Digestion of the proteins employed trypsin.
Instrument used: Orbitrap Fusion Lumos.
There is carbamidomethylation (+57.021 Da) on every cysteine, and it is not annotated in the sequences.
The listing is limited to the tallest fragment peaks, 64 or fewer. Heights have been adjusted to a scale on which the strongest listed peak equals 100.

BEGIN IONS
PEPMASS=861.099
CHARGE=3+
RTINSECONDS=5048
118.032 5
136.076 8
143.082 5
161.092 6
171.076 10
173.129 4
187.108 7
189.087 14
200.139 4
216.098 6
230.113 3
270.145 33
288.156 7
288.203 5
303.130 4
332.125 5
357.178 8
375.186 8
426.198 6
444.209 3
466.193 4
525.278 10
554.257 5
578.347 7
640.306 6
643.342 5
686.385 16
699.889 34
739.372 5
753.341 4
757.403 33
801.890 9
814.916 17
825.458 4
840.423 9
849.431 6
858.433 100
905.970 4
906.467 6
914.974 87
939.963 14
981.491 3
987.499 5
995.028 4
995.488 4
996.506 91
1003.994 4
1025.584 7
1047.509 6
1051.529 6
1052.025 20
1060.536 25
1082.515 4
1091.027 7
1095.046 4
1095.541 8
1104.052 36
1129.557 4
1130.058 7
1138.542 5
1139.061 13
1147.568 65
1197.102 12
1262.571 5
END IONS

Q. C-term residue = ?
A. That is leucine or isoleucine (L/I).

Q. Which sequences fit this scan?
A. STVSSQYLSDDNELSLRPATERI
Certainty: near certain

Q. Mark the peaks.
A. 136.08 (Imm-Y), 161.09 (a2), 171.08 (b2-H2O), 187.11 (int(VS)), 189.09 (b2), 216.10 (int(SQ)), 270.15 (b3-H2O), 288.16 (b3), 288.20 (y2), 303.13 (int(SSQ)), 357.18 (b4-H2O), 375.19 (b4), 444.21 (b5-H2O), 466.19 (int(SSQY)), 578.35 (y10++), 686.39 (y6), 699.89 (y12++), 753.34 (b7), 757.40 (y13++), 814.92 (y14++), 825.46 (y7-NH3), 849.43 (y15-H2O++), 858.43 (y15++), 905.97 (y16-H2O++), 906.47 (y16-NH3++), 914.97 (y16++), 987.50 (y17-H2O++), 996.51 (y17++), 1025.58 (y9-NH3), 1051.53 (y18-H2O++), 1052.03 (y18-NH3++), 1060.54 (y18++), 1095.05 (y19-H2O++), 1095.54 (y19-NH3++), 1104.05 (y19++), 1138.54 (b21-H2O++), 1139.06 (y20-NH3++), 1147.57 (y20++), 1197.10 (y21++)